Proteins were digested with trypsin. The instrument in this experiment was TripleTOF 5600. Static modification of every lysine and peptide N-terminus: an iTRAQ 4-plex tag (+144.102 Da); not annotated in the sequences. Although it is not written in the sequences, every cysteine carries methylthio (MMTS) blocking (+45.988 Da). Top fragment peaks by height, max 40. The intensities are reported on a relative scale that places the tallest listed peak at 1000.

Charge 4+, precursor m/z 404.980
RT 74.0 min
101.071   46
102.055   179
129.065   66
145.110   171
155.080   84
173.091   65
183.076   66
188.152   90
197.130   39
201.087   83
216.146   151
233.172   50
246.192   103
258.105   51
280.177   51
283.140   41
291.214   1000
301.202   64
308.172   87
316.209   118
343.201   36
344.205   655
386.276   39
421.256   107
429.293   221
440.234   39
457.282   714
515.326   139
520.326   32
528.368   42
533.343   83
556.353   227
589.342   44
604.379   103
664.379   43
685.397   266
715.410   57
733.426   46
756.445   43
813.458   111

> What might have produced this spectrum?
1) AQLVEAGAEAEIK - 99%

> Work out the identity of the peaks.
immonium Q (101.071); immonium E (102.055); internal AG (129.065); cleaved tag (145.110); internal EA-CO (173.091); internal EA-H2O (183.076); a1 (188.152); internal EA (201.087); b1 (216.146); y1 (291.214); a2 (316.209); b2 (344.205); a3 (429.293); b3 (457.282); y3-H2O (515.326); y3 (533.343); b4 (556.353); y4 (604.379); b5 (685.397); y5-H2O (715.410); y5 (733.426); b6 (756.445); b7 (813.458)

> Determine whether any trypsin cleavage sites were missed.
Missed sites: 0.

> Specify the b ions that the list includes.
b1, b2, b3, b4, b5, b6 and b7.

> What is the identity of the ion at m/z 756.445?
At m/z 756.445: b6, corresponding to the first 6 residues (AQLVEA), charge 1+.